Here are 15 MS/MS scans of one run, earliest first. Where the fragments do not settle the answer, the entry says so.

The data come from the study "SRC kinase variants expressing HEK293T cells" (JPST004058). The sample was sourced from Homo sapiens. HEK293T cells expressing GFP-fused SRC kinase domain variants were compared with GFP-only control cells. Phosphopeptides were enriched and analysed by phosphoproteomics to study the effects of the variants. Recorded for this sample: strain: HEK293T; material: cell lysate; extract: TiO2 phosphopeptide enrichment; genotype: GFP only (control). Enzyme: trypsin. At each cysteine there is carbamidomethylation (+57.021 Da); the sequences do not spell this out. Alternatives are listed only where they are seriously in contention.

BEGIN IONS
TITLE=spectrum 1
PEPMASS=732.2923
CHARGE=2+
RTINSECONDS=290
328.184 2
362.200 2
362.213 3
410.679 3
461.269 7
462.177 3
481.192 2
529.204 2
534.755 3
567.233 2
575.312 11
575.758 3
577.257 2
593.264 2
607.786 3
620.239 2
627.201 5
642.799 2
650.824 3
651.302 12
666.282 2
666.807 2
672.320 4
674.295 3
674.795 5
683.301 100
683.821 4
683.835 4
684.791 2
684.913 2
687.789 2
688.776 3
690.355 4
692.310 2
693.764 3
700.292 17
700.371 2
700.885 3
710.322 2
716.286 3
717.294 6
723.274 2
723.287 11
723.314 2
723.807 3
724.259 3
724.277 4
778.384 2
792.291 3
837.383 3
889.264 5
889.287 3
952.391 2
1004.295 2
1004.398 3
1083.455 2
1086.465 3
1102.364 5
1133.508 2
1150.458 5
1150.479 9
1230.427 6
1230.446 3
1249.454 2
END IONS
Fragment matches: 362.200 is y3, 410.679 is y7-NH3^2, 461.269 is y4, 575.312 is y5, 627.201 is b5, 672.320 is y6-H2O, 683.301 is p-H3PO4^2, 688.776 is y11^2, 690.355 is y6, 723.287 is p-H2O^2, 837.383 is y7, 889.264 is b7, 952.391 is y8, 1004.398 is b9-H3PO4, 1102.364 is b9, 1150.458 is y10-H3PO4, 1230.427 is b10
Best candidate: SKS(+79.97)EDM(+15.99)DNVQSK
Chance of being right: 0.90
Alternatives: S(+79.97)KSEDM(+15.99)DNVQSK, probability 0.10
Molecular formula: C53H91N16O28PS | Protein match: Activating transcription factor 7-interacting protein 1 (ATF7IP, Q6VMQ6)

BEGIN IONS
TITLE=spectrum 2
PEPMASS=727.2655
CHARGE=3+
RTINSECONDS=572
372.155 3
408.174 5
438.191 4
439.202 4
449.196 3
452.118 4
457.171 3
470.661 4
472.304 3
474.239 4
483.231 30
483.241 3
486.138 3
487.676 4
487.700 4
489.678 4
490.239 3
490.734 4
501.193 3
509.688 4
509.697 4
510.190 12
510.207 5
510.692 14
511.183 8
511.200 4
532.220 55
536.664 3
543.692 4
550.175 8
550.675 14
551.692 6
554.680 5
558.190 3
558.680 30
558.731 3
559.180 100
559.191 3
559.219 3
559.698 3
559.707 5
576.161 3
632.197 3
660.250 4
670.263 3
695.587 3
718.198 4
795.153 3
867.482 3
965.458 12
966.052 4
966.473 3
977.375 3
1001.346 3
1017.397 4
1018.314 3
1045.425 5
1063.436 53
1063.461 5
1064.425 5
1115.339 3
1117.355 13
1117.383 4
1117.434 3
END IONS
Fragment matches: 510.207 is y9-H3PO4^2, 532.220 is b11^2, 550.175 is y9-H2O^2, 550.675 is y9-NH3^2, 559.191 is y9^2, 559.698 is y9^2 isotope, 1045.425 is b11-H2O, 1063.436 is b11, 1117.355 is y9
Best candidate: DEASDKSGSGEDESS(+79.97)EDEAR
Chance of being right: 0.35
Alternatives: DEASDKSGSGEDES(+79.97)SEDEAR, probability 0.25; none of these, probability 0.40

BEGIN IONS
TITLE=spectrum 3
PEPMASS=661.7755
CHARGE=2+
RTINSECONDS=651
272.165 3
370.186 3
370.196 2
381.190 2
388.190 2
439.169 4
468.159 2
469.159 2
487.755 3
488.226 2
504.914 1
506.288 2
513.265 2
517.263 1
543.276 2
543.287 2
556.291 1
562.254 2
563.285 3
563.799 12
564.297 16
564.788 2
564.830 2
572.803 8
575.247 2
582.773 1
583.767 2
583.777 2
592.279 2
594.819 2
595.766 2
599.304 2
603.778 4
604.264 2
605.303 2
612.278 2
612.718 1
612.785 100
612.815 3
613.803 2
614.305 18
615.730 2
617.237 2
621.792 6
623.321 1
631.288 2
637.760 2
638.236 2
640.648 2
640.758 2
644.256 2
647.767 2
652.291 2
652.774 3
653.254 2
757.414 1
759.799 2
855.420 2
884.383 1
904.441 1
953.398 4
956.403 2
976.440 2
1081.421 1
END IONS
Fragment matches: 370.186 is b4-H3PO4, 439.169 is y3, 468.159 is b4, 612.785 is p-H3PO4^2, 652.774 is p-H2O^2, 653.254 is p-NH3^2, 757.414 is y6-H3PO4, 884.383 is b7, 953.398 is b8-H3PO4
Best candidate: SRGS(+79.97)PRYS(+79.97)PR
Chance of being right: 0.50
Alternatives: S(+79.97)RGSPRYS(+79.97)PR, probability 0.35; none of these, probability 0.15
Protein match: Serine/arginine-rich splicing factor 1 (SRSF1, Q07955)

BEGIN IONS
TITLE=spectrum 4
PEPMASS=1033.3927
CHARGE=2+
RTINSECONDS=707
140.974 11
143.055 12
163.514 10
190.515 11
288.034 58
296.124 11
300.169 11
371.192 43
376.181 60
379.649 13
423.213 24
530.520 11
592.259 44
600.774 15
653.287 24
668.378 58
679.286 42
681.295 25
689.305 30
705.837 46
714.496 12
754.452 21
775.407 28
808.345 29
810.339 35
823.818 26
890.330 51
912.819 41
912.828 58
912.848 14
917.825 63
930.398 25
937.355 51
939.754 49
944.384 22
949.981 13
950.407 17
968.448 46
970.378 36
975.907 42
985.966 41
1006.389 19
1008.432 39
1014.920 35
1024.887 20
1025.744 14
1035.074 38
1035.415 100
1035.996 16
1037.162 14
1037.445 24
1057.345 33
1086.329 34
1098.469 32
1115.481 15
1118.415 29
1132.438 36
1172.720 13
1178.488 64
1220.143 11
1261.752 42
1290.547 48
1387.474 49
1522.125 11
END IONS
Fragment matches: 371.192 is b3, 376.181 is y3, 592.259 is y5, 679.286 is y6, 689.305 is b7, 808.345 is y7, 1024.887 is p-NH3^2, 1387.474 is b13
Best candidate: EIQSGSSSS(+79.97)DAEESSEDNK
Chance of being right: 0.40
Alternatives: EIQSGSSS(+79.97)SDAEESSEDNK, probability 0.25; EIQSGSS(+79.97)SSDAEESSEDNK, probability 0.10; none of these, probability 0.25

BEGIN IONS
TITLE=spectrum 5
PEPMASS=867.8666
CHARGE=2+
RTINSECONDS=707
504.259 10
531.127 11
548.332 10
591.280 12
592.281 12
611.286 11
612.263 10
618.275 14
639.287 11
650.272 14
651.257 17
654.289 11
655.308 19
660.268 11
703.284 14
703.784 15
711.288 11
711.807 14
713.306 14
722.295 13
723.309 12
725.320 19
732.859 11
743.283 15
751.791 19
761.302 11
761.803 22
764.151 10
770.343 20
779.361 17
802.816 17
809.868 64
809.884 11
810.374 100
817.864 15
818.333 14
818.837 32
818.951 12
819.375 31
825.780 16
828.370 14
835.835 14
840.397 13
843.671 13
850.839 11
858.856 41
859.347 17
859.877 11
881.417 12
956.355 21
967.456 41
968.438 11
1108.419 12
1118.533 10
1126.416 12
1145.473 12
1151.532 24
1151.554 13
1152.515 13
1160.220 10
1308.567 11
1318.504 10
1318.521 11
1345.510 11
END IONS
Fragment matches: 504.259 is y4, 591.280 is y5, 651.257 is y12-NH3^2, 654.289 is y13-H3PO4^2, 703.284 is y13^2, 703.784 is y13^2 isotope, 711.807 is y14-H3PO4^2, 751.791 is y14-H2O^2, 779.361 is y7, 802.816 is y15-NH3^2, 858.856 is p-H2O^2, 859.347 is p-NH3^2, 956.355 is b9, 967.456 is y9, 1126.416 is b11-H2O, 1151.532 is y11, 1318.521 is y12, 1345.510 is b13
Best candidate: LTDSS(+79.97)PSSTSTSNSQR
Chance of being right: 0.95
Molecular formula: C63H108N21O34P | Protein match: Centrosome-associated protein 350 (CEP350, Q5VT06)

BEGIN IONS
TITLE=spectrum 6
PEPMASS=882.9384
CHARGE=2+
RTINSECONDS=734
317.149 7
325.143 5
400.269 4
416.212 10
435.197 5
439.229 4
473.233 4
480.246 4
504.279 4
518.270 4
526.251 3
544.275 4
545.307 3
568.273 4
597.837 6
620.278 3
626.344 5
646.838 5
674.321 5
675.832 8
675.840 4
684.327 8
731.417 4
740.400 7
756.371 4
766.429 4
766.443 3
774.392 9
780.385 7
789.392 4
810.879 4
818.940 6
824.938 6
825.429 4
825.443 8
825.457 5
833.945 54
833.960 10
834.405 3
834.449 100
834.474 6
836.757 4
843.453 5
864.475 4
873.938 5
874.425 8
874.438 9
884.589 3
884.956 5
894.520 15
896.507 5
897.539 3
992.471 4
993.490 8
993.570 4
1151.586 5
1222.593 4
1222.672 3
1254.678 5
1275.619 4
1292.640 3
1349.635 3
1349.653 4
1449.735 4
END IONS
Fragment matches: 317.149 is b3, 400.269 is y3, 416.212 is b4, 473.233 is b5, 544.275 is b6, 597.837 is y12-H3PO4^2, 626.344 is y13-H3PO4^2, 684.327 is b8-H2O, 780.385 is y15-NH3^2, 833.945 is p-H3PO4^2, 834.449 is p-H3PO4^2 isotope, 873.938 is p-H2O^2, 874.425 is p-NH3^2, 874.438 is p-H2O^2 isotope, 894.520 is y8-H3PO4, 1275.619 is y12-NH3, 1292.640 is y12, 1349.653 is y13
Best candidate: TSQVGAASAPAKES(+79.97)PRK
Chance of being right: 0.90
Molecular formula: C70H122N23O28P | Protein match: Treacle protein (TCOF1, Q13428)

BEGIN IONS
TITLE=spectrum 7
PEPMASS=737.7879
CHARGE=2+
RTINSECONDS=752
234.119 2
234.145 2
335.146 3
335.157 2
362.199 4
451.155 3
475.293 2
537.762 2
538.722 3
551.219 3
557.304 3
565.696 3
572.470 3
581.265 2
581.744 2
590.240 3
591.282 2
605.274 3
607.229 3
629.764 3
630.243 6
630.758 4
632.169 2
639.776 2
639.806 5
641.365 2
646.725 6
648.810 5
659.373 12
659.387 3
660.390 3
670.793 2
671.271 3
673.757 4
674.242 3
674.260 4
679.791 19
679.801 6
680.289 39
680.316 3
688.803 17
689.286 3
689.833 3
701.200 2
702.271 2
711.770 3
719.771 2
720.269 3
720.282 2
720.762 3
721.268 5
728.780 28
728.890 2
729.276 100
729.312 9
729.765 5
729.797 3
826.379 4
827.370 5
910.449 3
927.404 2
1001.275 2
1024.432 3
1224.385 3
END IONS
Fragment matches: 234.145 is y2, 335.146 is b3-H2O, 362.199 is y3, 475.293 is y4, 551.219 is b5-H3PO4, 630.243 is y10^2, 632.169 is b5-NH3, 641.365 is y6-H2O, 659.373 is y6, 673.757 is y11^2, 674.260 is y11^2 isotope, 688.803 is p-H3PO4^2, 728.780 is p-H2O^2, 729.276 is p-NH3^2, 826.379 is y7, 1024.432 is y9-H3PO4, 1224.385 is b10-NH3
Best candidate: QSHS(+79.97)ES(+79.97)PSLQSK
Chance of being right: 0.90
Alternatives: QS(+79.97)HSES(+79.97)PSLQSK, probability 0.05
Molecular formula: C53H89N17O28P2 | Protein match: Serine/arginine repetitive matrix protein 2 (SRRM2, Q9UQ35)

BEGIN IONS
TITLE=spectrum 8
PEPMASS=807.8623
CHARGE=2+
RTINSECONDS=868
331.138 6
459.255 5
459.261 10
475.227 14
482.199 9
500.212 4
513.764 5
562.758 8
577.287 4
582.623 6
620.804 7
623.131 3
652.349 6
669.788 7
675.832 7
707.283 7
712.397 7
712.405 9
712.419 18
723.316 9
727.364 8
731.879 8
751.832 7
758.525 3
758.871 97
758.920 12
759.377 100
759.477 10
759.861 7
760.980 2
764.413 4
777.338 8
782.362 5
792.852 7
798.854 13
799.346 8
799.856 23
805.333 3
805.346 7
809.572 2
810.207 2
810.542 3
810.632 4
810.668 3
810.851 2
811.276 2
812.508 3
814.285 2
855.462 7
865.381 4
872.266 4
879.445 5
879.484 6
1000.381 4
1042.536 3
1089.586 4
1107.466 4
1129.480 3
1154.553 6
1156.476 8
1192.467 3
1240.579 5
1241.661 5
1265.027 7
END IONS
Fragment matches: 459.255 is y4, 475.227 is b4-H2O, 577.287 is y10-H3PO4^2, 620.804 is y11-H3PO4^2, 669.788 is y11^2, 712.405 is y6, 758.871 is p-H3PO4^2, 759.377 is p-H3PO4^2 isotope, 798.854 is p-H2O^2, 799.346 is p-NH3^2, 805.333 is b7-H3PO4, 1000.381 is b8, 1156.476 is b9, 1240.579 is y11-H3PO4
Best candidate: YISENES(+79.97)PRPSQK
Chance of being right: 0.70
Alternatives: YIS(+79.97)ENESPRPSQK, probability 0.20
Protein match: Ubiquitin carboxyl-terminal hydrolase 1 (USP1, O94782)

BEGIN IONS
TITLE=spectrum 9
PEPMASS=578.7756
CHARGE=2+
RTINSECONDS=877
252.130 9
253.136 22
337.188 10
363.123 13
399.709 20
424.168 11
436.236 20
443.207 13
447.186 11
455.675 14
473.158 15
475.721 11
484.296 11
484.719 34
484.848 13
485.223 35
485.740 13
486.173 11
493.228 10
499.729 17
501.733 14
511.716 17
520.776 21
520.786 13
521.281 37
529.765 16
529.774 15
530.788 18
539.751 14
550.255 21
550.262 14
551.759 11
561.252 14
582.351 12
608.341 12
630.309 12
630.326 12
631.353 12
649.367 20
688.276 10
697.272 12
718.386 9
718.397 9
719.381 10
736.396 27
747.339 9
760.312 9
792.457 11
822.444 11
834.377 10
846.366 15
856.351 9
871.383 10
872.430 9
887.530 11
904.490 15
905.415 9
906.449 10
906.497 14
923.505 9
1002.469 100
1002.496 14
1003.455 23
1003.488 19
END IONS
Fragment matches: 252.130 is b3, 337.188 is int. PAPA, 493.228 is y10-NH3^2, 501.733 is y10^2, 550.262 is y11^2, 649.367 is y7-H3PO4, 736.396 is y8-H3PO4, 747.339 is y7, 834.377 is y8, 904.490 is y10-H3PO4, 905.415 is y9, 1002.469 is y10
Best candidate: GPPASS(+79.97)PAPAPK
Chance of being right: 0.90
Molecular formula: C48H78N13O18P | Protein match: Zyxin (ZYX, Q15942)

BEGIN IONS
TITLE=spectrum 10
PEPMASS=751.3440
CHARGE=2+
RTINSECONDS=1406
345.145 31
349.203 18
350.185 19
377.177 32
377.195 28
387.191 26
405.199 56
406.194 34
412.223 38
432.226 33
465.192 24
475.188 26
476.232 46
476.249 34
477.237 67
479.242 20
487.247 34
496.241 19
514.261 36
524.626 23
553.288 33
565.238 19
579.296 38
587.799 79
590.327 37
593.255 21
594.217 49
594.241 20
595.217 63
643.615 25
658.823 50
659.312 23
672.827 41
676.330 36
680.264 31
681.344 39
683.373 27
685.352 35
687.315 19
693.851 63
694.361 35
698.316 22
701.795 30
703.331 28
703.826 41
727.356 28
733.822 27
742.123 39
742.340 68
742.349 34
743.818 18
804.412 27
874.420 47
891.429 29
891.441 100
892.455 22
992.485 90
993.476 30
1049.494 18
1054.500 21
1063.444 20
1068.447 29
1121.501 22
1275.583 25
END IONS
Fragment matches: 350.185 is y6-H2O^2, 387.191 is y3-H2O, 405.199 is y3, 412.223 is b4-H3PO4, 476.232 is y4, 553.288 is y10^2, 587.799 is y11-H3PO4^2, 594.217 is b5-NH3, 680.264 is b6-H2O, 687.315 is y12^2, 742.340 is p-H2O^2, 804.412 is y7, 874.420 is y8-NH3, 891.441 is y8, 992.485 is y9
Best candidate: QTS(+79.97)LTSSQLAEEK
Chance of being right: 0.90
Alternatives: QT(+79.97)SLTSSQLAEEK, probability 0.10
Molecular formula: C58H101N16O28P | Protein match: Angiomotin-like protein 1 (AMOTL1, Q8IY63)

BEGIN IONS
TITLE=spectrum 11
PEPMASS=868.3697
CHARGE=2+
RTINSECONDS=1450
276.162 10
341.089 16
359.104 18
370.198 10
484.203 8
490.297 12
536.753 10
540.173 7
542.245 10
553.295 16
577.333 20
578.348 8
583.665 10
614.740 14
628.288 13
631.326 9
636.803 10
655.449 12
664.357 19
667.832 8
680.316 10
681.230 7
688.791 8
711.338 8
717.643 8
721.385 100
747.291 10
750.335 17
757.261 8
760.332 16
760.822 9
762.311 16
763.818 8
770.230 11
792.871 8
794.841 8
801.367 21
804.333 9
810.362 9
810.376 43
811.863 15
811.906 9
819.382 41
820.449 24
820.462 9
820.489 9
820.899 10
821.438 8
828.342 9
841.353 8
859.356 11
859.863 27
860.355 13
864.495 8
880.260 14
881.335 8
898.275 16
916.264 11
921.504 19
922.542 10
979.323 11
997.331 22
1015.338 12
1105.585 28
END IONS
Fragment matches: 276.162 is y2, 359.104 is b3-H2O, 490.297 is y4, 553.295 is y11^2, 577.333 is y5, 628.288 is y12-NH3^2, 631.326 is y13-H3PO4^2, 636.803 is y12^2, 664.357 is y6, 680.316 is y13^2, 711.338 is y14-H3PO4^2, 721.385 is y7, 760.332 is y14^2, 794.841 is y15-H2O^2, 819.382 is p-H3PO4^2, 820.449 is y8, 859.356 is p-H2O^2, 859.863 is p-NH3^2, 898.275 is b8-H2O, 916.264 is b8, 921.504 is y9, 997.331 is b9-H2O, 1015.338 is b9, 1105.585 is y11
Best candidate: ESCSS(+79.97)PSTVGSSLTTR
Chance of being right: 0.90
Alternatives: ESCS(+79.97)SPSTVGSSLTTR, probability 0.05
Molecular formula: C64H111N20O32PS | Protein match: BRCA2-interacting transcriptional repressor EMSY (EMSY, Q7Z589)

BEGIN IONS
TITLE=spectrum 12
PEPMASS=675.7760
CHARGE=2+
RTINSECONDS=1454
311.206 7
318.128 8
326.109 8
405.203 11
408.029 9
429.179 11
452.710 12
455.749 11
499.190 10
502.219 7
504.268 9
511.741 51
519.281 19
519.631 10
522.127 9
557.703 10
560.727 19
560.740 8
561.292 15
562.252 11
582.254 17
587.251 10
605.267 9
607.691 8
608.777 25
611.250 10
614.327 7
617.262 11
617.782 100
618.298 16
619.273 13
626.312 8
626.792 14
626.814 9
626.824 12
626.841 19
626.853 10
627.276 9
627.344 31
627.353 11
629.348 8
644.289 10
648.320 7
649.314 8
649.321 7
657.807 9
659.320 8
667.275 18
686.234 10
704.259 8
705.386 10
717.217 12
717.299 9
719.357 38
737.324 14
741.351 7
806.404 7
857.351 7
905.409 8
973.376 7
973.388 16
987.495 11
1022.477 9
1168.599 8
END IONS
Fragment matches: 511.741 is y10-H3PO4^2, 519.281 is y5, 560.727 is y10^2, 605.267 is b6-H3PO4, 611.250 is y11^2, 626.792 is p-H3PO4^2, 648.320 is y6, 667.275 is p-NH3^2, 719.357 is y7, 806.404 is y8, 973.388 is y9, 1022.477 is y10-H3PO4
Best candidate: ETFS(+79.97)SAEGTVDK
Chance of being right: 0.95
Molecular formula: C53H84N13O26P | Protein match: Transcriptional regulator ATRX (ATRX, P46100)

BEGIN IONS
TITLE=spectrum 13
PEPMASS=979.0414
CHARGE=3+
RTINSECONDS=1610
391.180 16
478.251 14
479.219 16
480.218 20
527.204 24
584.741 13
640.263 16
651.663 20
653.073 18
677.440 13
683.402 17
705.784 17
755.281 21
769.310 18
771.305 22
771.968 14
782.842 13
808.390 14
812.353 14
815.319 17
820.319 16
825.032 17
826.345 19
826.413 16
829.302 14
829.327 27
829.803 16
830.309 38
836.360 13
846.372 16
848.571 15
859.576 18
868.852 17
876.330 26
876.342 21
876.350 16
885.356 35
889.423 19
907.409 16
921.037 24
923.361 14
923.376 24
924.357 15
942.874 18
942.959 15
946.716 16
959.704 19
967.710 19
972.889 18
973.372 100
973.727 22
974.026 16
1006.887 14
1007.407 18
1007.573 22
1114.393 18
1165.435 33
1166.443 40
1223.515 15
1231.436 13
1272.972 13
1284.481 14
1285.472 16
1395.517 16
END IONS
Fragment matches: 391.180 is y3, 640.263 is y11^2, 755.281 is b13-H2O^2, 769.310 is y13^2, 826.345 is y14^2, 836.360 is b15-H3PO4^2, 876.342 is b15-H2O^2, 885.356 is b15^2, 923.361 is y8, 924.357 is y8 isotope, 973.372 is p-NH3^3, 1006.887 is b17^2, 1007.407 is y17-NH3^2, 1165.435 is b20^2, 1166.443 is y10, 1272.972 is b22^2, 1284.481 is b11
Best candidate: HSTS(+79.97)PSLDSEYNEELNEDDSQSDEK
Chance of being right: 0.35
Alternatives: HSTSPSLDSEY(+79.97)NEELNEDDSQSDEK, probability 0.25; HSTSPS(+79.97)LDSEYNEELNEDDSQSDEK, probability 0.10; HSTSPSLDS(+79.97)EYNEELNEDDSQSDEK, probability 0.10; none of these, probability 0.20

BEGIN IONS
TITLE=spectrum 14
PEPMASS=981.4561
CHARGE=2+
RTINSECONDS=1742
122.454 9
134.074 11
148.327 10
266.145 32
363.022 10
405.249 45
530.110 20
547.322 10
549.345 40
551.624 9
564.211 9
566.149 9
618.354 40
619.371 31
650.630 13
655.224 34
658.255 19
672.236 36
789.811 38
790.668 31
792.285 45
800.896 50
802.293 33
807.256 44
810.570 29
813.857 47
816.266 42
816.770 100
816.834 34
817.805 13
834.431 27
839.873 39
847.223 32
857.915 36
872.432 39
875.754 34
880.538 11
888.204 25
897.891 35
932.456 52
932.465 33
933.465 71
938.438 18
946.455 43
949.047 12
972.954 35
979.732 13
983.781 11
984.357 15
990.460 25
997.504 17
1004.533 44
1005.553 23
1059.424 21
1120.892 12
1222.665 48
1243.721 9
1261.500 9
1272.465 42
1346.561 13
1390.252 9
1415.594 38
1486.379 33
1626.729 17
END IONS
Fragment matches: 266.145 is b3, 547.322 is b6, 618.354 is b7, 839.873 is y16-H2O^2, 932.465 is p-H3PO4^2, 972.954 is p-NH3^2, 1415.594 is y13
Best candidate: APPAPLAAS(+79.97)EVTNSNSAER
Chance of being right: 0.20
Alternatives: APPAPLAASEVTNS(+79.97)NSAER, probability 0.15; APPAPLAASEVTNSNS(+79.97)AER, probability 0.15; APPAPLAASEVT(+79.97)NSNSAER, probability 0.10; none of these, probability 0.40

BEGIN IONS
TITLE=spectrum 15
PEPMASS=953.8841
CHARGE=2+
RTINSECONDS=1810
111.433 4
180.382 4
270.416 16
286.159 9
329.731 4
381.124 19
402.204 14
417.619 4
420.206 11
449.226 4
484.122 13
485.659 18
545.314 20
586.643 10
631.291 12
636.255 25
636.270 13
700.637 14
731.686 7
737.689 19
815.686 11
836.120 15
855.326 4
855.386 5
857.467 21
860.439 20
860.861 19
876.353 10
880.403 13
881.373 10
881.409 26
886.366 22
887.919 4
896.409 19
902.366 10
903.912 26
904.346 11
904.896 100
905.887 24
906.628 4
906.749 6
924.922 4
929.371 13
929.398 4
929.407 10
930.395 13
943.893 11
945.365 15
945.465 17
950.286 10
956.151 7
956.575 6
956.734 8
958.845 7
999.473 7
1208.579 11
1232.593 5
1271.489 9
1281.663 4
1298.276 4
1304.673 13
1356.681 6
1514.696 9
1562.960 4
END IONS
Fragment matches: 381.124 is int. CGY, 420.206 is y4, 636.255 is b10^2, 876.353 is y15-H2O^2, 880.403 is y8, 904.896 is p-H3PO4^2, 929.398 is b8-H3PO4, 945.365 is p-NH3^2, 1208.579 is y11, 1271.489 is b10
Best candidate: HCGYT(+79.97)QLSPFSEDSAK
Chance of being right: 0.30
Alternatives: HCGY(+79.97)TQLSPFSEDSAK, probability 0.30; HCGYTQLS(+79.97)PFSEDSAK, probability 0.25
Protein match: Ubiquitin carboxyl-terminal hydrolase 54 (USP54, Q70EL1)